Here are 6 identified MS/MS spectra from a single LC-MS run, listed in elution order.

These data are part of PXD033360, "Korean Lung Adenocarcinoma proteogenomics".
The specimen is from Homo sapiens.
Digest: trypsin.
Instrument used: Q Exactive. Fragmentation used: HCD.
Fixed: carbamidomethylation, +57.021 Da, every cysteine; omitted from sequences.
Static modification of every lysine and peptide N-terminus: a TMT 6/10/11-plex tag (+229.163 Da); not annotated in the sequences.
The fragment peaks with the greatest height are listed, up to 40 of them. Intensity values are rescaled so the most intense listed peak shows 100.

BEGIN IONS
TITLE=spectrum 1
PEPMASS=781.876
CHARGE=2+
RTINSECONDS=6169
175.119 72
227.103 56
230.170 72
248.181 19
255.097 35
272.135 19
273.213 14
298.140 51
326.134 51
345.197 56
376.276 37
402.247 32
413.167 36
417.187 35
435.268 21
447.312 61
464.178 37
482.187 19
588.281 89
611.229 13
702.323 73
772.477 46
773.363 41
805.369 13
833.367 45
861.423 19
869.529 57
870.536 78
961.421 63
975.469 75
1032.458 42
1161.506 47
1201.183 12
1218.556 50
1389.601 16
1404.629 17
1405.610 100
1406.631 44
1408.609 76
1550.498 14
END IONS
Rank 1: DQDNMQAELNR - confident
Molecular formula: C59[13C]4H104N19[15N]O24S; Calculated monoisotopic mass: 1561.7358 Da; Share of listed intensity explained: 46%; Neutral mass: 1561.737 Da
Fragment assignments: y1 (175.119), y3 (402.247), y7 (861.423), y8 (975.469), y10 (1218.556), b1 (345.197), b3 (588.281), b4 (702.323), b5 (833.367), b6 (961.421), b7 (1032.458), b8 (1161.506), y2-NH3 (272.135), a5 (805.369), parent-NH3^2+ (773.363), tag ion (230.170)

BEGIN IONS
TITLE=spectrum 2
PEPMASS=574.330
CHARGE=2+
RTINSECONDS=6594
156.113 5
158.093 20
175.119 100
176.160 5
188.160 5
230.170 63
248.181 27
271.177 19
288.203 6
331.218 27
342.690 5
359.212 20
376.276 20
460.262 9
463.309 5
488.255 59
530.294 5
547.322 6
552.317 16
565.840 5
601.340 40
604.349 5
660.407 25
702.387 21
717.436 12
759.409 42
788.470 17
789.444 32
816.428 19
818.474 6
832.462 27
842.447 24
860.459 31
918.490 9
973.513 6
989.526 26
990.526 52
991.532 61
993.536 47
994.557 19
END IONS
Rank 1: EEITGTLR - confident
Molecular formula: C46[13C]4H87N12[15N]O17; Calculated monoisotopic mass: 1146.6447 Da; Share of listed intensity explained: 61%; Neutral mass: 1146.645 Da
Fragment assignments: y1 (175.119), y2 (288.203), y5 (547.322), y6 (660.407), y7 (789.444), b1 (359.212), b2 (488.255), b3 (601.340), b4 (702.387), b5 (759.409), b6 (860.459), y1-NH3 (158.093), y2-NH3 (271.177), y5-NH3 (530.294), b6-H2O (842.447), a1 (331.218), a2 (460.262), a6 (832.462), tag ion (230.170)

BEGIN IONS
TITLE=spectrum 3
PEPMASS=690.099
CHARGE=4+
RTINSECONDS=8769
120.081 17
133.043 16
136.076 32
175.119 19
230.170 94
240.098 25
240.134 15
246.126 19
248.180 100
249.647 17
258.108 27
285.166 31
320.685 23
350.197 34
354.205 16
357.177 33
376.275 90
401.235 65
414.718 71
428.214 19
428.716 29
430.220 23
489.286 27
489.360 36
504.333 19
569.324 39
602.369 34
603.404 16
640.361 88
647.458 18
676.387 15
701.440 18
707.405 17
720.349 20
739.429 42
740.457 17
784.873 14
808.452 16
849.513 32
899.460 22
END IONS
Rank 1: GNPAAVCLLENELDEDM(+15.99)HQK - probable
Molecular formula: C110[13C]8H191N29[15N]2O40S2; Calculated monoisotopic mass: 2756.3515 Da; Share of listed intensity explained: 40%; Neutral mass: 2756.367 Da
Fragment assignments: y1 (376.275), y2 (504.333), b2 (401.235), b4 (569.324), b5 (640.361), b6 (739.429), b7 (899.460), internal PAA (240.134), internal LEN (357.177), immonium C(cam) (133.043), tag ion (230.170)

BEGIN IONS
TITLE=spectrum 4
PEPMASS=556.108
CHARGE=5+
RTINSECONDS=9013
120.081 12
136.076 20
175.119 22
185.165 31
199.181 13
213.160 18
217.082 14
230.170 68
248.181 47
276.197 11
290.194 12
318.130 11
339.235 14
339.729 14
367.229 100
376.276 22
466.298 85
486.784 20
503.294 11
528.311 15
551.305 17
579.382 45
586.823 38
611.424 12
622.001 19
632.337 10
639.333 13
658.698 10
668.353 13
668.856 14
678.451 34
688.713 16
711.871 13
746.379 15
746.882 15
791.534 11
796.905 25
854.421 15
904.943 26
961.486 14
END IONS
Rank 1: HVLVILTDM(+15.99)SSYAEALREVSAAR - probable
Molecular formula: C118[13C]4H203N32[15N]O38S; Calculated monoisotopic mass: 2775.4792 Da; Share of listed intensity explained: 70%; Neutral mass: 2775.504 Da
Fragment assignments: y1 (175.119), y5 (503.294), y6 (632.337), y9^2+ (486.784), y10^2+ (551.305), y11^2+ (586.823), y12^2+ (668.353), y13^2+ (711.871), b1 (367.229), b2 (466.298), b3 (579.382), b3^2+ (290.194), b4 (678.451), b4^2+ (339.729), b5 (791.534), y14-H2O^2+ (746.379), a1 (339.235), internal VL-CO (185.165), internal VL (213.160), internal TD (217.082), immonium Y (136.076), tag ion (230.170), y12^2+ iso1 (668.856), y14-H2O^2+ iso1 (746.882)

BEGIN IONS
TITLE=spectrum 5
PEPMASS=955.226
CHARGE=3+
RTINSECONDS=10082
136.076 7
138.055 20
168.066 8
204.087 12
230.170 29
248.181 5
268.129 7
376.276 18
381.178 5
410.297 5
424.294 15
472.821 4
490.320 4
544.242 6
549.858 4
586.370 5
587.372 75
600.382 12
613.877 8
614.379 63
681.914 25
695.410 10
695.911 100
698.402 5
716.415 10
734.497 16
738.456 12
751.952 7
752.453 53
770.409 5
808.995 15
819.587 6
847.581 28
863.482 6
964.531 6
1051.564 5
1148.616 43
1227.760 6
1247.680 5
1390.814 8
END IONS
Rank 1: FKLPPGEYILVPSTFEPNK - confident
Molecular formula: C129[13C]12H218N25[15N]3O34; Calculated monoisotopic mass: 2862.6504 Da; Share of listed intensity explained: 80%; Neutral mass: 2862.656 Da
Fragment assignments: y1 (376.276), y2 (490.320), y3 (587.372), y4 (716.415), y5 (863.482), y6 (964.531), y7 (1051.564), y8 (1148.616), y9 (1247.680), b2 (734.497), b3 (847.581), b3^2+ (424.294), b4^2+ (472.821), b6^2+ (549.858), b7 (1227.760), b7^2+ (614.379), b8 (1390.814), b8^2+ (695.911), b9^2+ (752.453), b10^2+ (808.995), y4-H2O (698.402), a3 (819.587), internal PPGE (381.178), internal PPGEY (544.242), immonium Y (136.076), tag ion (230.170)

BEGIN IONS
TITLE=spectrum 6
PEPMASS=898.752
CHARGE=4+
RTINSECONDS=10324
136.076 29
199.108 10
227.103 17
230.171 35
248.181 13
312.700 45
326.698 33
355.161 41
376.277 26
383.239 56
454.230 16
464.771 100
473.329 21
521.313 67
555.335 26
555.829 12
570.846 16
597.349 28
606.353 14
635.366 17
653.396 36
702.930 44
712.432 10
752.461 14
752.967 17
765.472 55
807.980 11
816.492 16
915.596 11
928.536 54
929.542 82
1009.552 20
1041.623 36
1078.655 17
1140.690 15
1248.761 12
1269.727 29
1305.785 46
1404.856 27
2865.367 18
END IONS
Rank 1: LM(+15.99)EPIYLVEIQCPEQVVGGIYGVLNRK - probable
Molecular formula: C157[13C]8H269N37[15N]2O45S2; Calculated monoisotopic mass: 3590.9610 Da; Share of listed intensity explained: 60%; Neutral mass: 3590.979 Da
Fragment assignments: y1 (376.277), y6 (915.596), y7 (1078.655), y9 (1248.761), y10 (1305.785), y10^2+ (653.396), y11 (1404.856), y11^2+ (702.930), y12^2+ (752.461), y13^2+ (816.492), y15^2+ (929.542), y16^2+ (1009.552), y13-NH3^2+ (807.980), b3-CH4SO (555.335), b5-CH4SO (765.472), b6-CH4SO (928.536), b7-CH4SO (1041.623), b8-CH4SO (1140.690), b9-CH4SO (1269.727), internal PEQ (355.161), internal PEQV (454.230), immonium Y (136.076), tag ion (230.171), y12^2+ iso1 (752.967)